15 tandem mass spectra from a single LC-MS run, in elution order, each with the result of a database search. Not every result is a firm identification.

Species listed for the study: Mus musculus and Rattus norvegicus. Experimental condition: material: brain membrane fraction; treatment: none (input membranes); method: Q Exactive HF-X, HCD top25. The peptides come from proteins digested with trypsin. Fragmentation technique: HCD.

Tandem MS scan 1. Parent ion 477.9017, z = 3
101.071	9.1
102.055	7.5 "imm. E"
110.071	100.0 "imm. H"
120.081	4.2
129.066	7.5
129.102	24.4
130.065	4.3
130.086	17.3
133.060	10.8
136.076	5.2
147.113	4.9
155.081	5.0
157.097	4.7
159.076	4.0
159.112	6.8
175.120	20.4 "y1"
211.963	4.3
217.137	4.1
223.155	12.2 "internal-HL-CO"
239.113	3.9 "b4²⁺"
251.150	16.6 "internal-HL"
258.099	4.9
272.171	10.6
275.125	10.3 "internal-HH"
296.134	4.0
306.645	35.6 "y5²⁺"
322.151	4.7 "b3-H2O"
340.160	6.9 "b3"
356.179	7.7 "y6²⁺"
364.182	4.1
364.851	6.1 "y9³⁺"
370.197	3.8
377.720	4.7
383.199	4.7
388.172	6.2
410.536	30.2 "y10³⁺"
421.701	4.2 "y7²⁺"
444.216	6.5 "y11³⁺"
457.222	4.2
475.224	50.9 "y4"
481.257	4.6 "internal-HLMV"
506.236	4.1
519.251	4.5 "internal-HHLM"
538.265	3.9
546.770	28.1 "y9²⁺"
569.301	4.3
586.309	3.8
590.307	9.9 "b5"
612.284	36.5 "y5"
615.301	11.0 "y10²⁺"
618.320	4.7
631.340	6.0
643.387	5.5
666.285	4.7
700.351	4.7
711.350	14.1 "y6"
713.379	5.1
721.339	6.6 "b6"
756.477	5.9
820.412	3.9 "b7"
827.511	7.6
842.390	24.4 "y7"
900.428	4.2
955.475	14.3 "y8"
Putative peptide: TTHHLMVHGNER [0.99]
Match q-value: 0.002

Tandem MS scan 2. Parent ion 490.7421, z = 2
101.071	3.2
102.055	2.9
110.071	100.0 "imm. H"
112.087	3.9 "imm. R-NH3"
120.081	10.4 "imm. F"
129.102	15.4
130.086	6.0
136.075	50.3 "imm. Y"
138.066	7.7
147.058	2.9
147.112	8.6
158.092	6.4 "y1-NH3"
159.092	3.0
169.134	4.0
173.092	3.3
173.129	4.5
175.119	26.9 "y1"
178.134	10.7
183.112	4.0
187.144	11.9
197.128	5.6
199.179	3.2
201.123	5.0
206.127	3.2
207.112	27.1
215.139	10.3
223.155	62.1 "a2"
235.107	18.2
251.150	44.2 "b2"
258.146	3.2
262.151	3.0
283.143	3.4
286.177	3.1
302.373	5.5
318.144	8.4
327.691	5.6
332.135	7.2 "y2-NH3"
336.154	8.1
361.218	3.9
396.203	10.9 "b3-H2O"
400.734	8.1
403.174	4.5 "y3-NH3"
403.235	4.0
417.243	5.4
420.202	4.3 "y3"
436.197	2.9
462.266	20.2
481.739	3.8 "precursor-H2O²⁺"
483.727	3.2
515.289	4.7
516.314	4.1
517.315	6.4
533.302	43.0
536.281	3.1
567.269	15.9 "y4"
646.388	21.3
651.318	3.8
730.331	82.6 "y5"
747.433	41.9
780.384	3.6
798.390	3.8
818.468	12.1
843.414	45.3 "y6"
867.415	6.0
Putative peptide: HLYFAC[+71.0371]R [0.75]; else other [0.25]

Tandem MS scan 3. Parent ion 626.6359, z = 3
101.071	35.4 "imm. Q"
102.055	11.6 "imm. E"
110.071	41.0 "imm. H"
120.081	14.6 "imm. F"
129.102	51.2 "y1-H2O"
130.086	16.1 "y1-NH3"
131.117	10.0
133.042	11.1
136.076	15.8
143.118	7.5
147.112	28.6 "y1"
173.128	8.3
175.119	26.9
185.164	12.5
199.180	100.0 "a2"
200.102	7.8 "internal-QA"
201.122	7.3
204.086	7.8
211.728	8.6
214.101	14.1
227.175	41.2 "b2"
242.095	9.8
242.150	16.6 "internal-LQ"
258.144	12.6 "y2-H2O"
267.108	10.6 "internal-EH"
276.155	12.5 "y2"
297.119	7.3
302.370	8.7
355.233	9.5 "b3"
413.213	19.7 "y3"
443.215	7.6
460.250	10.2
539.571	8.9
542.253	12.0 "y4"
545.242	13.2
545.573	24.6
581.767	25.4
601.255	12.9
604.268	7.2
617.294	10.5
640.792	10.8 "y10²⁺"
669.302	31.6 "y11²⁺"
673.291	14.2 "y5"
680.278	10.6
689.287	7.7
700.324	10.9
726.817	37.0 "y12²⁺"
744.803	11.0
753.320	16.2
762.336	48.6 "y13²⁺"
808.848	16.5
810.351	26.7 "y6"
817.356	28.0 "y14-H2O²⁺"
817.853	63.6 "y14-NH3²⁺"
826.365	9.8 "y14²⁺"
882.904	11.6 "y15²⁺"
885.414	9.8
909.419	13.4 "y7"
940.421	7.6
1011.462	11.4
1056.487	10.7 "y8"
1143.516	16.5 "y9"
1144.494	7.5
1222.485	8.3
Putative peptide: ILQAN[+0.9840]GHSFVHMEHEK [0.99]
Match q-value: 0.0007

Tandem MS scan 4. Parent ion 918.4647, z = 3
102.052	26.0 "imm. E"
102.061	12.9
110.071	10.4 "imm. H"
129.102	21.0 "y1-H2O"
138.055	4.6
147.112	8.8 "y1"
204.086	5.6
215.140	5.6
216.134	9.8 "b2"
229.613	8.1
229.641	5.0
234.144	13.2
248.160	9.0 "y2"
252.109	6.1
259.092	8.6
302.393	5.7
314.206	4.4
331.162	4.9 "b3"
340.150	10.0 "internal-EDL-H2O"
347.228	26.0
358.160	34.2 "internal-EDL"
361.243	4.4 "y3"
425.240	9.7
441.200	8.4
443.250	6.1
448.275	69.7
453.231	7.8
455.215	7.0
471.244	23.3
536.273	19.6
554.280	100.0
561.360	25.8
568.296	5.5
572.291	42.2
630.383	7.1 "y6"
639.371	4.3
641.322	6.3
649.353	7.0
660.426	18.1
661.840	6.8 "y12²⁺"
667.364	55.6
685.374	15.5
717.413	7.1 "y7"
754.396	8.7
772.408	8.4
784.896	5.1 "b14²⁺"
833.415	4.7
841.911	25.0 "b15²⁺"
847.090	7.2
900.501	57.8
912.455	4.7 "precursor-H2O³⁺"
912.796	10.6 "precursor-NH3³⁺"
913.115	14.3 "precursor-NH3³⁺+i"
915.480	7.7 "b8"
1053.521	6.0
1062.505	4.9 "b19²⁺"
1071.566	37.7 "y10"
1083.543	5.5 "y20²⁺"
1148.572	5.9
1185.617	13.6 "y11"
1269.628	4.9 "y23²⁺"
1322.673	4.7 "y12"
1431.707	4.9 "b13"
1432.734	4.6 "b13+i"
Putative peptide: SKDKEDLVC[+71.0371]SAALHNPQESPATLTK [0.65]; else other [0.35]

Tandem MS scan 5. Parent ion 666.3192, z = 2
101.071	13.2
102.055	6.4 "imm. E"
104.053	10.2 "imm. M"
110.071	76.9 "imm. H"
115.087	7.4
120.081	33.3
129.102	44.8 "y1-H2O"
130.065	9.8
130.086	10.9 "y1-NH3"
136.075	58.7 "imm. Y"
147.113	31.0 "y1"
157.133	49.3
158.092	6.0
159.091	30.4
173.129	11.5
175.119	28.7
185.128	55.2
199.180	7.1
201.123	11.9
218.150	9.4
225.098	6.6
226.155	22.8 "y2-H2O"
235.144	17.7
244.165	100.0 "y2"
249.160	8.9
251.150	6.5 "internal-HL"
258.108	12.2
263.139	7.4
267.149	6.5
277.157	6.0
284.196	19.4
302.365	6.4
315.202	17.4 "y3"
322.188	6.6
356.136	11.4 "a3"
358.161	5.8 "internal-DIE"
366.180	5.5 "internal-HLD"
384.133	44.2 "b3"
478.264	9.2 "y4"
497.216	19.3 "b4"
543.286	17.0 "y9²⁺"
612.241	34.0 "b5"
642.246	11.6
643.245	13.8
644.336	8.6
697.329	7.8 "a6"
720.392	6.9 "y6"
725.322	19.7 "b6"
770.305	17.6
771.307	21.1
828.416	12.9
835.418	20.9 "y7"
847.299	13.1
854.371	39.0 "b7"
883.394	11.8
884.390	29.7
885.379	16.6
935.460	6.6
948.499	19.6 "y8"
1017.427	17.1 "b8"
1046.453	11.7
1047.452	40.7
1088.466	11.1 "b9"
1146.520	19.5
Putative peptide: [+27.9949]-SMHLDIEYAPK [0.55]; else S[+27.9949]MHLDIEYAPK [0.35]; else other [0.10]
Too few site-determining ions to place the modification firmly.

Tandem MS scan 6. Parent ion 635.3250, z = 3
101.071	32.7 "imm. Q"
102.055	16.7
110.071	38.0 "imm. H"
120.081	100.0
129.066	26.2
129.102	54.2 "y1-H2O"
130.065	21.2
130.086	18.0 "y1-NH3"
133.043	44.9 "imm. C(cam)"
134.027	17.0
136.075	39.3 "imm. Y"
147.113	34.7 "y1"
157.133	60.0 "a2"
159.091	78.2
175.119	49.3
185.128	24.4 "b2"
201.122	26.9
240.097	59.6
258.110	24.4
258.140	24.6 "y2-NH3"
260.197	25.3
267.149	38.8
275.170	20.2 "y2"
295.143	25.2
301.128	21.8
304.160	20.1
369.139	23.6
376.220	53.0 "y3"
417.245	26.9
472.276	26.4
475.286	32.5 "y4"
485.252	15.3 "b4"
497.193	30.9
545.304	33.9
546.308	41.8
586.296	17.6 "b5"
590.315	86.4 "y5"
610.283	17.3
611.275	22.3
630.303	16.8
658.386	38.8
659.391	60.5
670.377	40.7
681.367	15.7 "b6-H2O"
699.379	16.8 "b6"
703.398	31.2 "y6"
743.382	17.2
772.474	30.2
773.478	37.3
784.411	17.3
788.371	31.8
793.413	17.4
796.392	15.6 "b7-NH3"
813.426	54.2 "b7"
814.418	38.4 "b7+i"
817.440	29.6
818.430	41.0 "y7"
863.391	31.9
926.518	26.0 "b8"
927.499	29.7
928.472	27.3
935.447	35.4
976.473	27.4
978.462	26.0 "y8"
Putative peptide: AIYHTLNLC[+57.0215]N[+0.9840]IDVTQK [0.95]

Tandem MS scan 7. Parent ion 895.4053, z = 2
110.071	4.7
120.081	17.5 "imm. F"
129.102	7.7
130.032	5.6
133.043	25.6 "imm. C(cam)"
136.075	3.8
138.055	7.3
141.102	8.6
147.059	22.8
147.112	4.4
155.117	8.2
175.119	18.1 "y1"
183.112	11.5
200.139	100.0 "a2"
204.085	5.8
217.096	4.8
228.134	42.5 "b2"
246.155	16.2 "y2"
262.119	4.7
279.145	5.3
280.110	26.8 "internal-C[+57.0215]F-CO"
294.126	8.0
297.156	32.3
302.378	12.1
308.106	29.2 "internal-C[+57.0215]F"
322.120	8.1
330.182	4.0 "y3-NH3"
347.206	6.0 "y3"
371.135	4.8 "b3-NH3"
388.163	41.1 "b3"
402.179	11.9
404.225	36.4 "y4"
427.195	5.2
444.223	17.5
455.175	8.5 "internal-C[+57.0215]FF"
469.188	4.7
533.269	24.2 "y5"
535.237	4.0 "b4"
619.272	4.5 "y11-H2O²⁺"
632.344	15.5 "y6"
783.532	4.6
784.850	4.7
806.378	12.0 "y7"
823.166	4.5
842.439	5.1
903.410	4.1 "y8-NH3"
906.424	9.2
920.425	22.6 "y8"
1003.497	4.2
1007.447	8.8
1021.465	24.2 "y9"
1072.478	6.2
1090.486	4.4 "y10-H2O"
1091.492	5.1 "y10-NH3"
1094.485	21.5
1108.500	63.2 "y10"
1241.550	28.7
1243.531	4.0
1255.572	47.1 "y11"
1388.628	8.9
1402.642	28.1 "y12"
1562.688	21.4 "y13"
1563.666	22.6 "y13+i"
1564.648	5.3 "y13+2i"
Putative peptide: NIC[+57.0215]FFSTNC[+71.0371]VEGTAR [0.90]
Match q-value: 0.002

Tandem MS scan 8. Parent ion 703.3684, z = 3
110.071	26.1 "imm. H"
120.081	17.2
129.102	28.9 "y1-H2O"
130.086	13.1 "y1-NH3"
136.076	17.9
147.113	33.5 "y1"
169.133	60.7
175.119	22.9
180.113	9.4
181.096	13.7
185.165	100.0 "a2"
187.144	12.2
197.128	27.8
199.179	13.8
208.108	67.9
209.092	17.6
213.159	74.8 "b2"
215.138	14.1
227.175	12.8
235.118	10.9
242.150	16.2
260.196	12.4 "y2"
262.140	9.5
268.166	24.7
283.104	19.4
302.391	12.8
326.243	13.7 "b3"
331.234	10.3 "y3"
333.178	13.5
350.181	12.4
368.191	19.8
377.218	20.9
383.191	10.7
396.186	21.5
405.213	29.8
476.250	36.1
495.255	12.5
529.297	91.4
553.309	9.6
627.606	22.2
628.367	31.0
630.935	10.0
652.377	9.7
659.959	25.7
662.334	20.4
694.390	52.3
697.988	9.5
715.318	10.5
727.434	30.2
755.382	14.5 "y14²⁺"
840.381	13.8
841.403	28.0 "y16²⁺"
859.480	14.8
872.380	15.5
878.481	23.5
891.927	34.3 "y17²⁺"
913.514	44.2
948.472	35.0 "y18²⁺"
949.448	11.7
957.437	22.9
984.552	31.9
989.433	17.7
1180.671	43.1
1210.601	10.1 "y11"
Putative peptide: IVITGDADIDHDQ[+0.9840]ALAQAIK [0.45]; else IVITGDADIDHDQALAQ[+0.9840]AIK [0.40]; else other [0.15]
Too few site-determining ions to place the modification firmly.

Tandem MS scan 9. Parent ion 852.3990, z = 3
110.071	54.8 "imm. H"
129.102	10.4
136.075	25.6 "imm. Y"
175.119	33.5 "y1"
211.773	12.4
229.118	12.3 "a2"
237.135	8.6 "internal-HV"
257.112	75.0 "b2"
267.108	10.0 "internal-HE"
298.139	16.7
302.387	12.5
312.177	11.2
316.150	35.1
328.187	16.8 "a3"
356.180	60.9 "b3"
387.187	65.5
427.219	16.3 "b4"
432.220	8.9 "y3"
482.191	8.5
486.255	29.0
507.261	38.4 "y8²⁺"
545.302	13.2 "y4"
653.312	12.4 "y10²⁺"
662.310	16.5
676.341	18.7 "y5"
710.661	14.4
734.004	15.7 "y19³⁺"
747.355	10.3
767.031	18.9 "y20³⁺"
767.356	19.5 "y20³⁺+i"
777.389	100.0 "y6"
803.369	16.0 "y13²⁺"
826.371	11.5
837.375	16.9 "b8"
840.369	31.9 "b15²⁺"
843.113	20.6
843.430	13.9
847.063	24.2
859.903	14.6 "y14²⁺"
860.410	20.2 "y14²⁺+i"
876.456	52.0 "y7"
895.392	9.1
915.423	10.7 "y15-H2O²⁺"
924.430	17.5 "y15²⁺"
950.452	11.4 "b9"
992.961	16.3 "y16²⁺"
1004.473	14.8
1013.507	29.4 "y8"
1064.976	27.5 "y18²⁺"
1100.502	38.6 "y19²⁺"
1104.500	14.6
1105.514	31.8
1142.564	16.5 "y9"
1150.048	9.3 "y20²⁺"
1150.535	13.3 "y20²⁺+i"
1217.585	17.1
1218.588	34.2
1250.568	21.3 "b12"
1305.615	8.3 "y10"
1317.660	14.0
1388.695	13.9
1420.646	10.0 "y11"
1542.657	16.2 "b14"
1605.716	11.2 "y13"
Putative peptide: [+27.9949]-EVVAGSHELGQDYEHVTMLQER [0.90]
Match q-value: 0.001

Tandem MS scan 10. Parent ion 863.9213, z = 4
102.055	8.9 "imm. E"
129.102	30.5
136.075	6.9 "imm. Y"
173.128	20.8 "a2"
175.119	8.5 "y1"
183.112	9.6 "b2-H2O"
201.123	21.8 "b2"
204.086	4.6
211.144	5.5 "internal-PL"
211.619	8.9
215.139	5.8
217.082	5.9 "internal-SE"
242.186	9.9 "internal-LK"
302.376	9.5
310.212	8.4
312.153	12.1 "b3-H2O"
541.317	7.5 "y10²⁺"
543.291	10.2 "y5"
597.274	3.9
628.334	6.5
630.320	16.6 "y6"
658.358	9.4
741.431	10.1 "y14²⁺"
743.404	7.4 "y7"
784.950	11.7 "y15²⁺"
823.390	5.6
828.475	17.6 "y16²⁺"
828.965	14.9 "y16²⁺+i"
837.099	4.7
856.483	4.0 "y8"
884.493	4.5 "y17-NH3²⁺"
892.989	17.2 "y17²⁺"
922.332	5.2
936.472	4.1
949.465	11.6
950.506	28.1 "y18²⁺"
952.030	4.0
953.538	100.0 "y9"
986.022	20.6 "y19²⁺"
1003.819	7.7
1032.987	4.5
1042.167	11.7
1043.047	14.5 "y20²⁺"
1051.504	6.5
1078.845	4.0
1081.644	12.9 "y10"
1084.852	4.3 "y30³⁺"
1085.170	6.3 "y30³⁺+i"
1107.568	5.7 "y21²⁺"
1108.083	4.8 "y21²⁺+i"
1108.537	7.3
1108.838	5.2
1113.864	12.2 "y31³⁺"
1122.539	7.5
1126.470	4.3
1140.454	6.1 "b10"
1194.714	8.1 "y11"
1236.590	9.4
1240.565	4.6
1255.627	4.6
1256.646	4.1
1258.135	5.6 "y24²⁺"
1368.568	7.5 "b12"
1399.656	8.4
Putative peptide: ISEN[+0.9840]YSDKSDVENADESSSSILKPLISPAAER [0.85]; else other [0.15]
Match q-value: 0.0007

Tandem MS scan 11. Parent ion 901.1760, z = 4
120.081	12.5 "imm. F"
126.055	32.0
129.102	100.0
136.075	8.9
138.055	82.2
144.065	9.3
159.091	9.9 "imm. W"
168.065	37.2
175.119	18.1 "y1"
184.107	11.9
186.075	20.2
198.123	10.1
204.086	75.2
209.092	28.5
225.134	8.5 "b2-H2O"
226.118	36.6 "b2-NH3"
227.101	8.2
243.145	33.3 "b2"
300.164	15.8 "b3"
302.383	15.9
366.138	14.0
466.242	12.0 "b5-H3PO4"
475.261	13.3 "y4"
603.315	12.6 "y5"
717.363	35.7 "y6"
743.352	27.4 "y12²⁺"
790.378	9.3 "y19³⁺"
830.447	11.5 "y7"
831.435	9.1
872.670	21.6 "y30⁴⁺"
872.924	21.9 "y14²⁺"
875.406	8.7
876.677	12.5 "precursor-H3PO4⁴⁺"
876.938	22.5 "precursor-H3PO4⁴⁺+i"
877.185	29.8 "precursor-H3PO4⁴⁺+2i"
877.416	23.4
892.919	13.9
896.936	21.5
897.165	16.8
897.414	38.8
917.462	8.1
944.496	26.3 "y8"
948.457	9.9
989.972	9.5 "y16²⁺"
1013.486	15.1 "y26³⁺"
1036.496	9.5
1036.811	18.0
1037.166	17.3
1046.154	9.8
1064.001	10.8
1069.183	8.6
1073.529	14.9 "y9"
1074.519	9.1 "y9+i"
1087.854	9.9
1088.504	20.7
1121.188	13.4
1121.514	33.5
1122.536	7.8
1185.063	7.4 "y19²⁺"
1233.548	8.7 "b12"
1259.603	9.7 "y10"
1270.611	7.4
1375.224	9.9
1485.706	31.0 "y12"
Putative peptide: NKGPS[+79.9663]PVSSEGIKDFFSMKPEWENLNQSNVR [0.80]; else NKGPSPVS[+79.9663]SEGIKDFFSMKPEWENLNQSNVR [0.10]; else NKGPSPVSS[+79.9663]EGIKDFFSMKPEWENLNQSNVR [0.05]
Too few site-determining ions to place the modification firmly.

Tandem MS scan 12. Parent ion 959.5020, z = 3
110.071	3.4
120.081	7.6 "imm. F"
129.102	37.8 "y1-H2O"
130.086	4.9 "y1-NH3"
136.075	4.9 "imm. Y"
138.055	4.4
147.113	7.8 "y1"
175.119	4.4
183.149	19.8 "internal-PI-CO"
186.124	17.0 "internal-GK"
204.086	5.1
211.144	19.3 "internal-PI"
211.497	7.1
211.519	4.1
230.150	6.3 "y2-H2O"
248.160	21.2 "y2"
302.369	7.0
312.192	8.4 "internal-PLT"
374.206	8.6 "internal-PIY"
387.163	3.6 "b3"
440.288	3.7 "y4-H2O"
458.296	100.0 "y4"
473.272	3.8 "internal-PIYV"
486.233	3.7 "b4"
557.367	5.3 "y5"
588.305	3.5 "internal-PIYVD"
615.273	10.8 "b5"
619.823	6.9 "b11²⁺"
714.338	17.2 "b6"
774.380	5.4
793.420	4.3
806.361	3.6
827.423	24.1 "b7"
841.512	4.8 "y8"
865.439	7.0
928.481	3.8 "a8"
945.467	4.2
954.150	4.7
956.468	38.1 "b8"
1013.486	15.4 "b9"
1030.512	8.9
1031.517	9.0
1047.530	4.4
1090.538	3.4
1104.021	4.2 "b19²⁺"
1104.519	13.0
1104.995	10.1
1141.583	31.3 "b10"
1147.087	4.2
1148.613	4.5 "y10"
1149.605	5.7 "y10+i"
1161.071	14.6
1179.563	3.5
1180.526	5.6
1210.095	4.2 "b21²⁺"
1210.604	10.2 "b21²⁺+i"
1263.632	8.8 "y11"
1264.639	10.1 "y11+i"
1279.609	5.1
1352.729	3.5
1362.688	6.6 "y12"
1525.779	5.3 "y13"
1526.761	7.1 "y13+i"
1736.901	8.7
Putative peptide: [+27.9949]-SRDVEVLEGKPIYVDC[+57.0215]FGNLVPLTK [0.55]; else S[+27.9949]RDVEVLEGKPIYVDC[+57.0215]FGNLVPLTK [0.30]; else other [0.15]
Too few site-determining ions to place the modification firmly.

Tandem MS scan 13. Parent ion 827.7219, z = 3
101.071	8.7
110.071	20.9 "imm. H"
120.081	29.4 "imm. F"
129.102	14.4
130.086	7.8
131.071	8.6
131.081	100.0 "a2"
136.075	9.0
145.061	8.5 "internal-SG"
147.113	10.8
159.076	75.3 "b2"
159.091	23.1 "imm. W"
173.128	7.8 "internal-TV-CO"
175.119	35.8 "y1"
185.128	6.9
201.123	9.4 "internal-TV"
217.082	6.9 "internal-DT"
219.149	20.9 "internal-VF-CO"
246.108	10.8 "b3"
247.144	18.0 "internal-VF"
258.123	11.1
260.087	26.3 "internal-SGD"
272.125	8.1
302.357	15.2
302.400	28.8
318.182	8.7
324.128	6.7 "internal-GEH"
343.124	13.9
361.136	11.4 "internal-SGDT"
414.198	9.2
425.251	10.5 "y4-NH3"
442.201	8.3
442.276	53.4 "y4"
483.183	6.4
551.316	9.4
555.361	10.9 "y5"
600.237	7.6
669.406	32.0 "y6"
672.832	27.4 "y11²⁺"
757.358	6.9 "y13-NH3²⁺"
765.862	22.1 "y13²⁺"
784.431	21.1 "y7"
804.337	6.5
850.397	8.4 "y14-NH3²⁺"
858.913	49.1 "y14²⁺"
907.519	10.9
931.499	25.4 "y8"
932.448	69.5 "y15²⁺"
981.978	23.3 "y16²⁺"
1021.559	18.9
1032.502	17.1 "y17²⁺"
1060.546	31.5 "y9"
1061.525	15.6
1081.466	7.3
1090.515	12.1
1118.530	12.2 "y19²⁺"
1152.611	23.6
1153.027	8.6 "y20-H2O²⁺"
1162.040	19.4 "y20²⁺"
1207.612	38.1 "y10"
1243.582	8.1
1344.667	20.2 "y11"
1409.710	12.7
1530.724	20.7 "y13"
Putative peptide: SASGDTVFWGEHFEFN[+0.9840]NLPAVR [0.95]
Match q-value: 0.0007

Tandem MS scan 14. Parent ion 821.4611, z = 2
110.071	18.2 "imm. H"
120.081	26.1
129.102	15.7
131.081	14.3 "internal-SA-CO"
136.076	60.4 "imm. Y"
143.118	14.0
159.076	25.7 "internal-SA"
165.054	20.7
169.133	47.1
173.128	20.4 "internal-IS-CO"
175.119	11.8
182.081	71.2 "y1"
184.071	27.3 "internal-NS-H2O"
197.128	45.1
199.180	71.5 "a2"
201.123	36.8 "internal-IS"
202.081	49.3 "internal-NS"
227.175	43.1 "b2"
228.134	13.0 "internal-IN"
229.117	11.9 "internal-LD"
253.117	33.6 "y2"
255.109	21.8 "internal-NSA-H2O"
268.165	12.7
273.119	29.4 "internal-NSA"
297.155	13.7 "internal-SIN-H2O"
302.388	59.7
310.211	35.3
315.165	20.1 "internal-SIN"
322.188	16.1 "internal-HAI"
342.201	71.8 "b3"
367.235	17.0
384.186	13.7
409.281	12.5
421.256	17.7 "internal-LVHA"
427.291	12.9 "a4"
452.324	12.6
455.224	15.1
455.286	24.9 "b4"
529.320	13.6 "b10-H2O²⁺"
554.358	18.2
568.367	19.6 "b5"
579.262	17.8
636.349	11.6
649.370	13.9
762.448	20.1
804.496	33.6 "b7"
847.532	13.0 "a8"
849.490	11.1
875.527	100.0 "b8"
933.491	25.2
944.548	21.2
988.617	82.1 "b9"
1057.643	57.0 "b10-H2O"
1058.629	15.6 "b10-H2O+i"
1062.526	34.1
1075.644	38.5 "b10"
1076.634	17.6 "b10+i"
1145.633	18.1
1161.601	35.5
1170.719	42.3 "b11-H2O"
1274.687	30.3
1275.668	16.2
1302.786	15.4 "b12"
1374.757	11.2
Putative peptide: ILDLLVHAISINSAY [0.99]
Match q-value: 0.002

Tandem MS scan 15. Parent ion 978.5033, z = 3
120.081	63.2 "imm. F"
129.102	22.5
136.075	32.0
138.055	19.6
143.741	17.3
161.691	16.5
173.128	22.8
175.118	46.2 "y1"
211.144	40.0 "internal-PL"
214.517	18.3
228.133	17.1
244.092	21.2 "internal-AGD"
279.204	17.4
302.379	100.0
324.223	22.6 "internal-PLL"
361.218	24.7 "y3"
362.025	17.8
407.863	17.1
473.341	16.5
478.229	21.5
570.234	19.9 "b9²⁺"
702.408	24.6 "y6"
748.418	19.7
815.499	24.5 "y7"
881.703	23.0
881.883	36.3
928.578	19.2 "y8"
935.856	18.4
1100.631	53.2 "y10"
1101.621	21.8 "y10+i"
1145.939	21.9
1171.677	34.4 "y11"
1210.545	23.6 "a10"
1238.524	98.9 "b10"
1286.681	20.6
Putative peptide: TRDFDC[+57.0215]C[+57.0215]LAVPLLAEAGDILELVVSR picked at isotope +1 [0.90]
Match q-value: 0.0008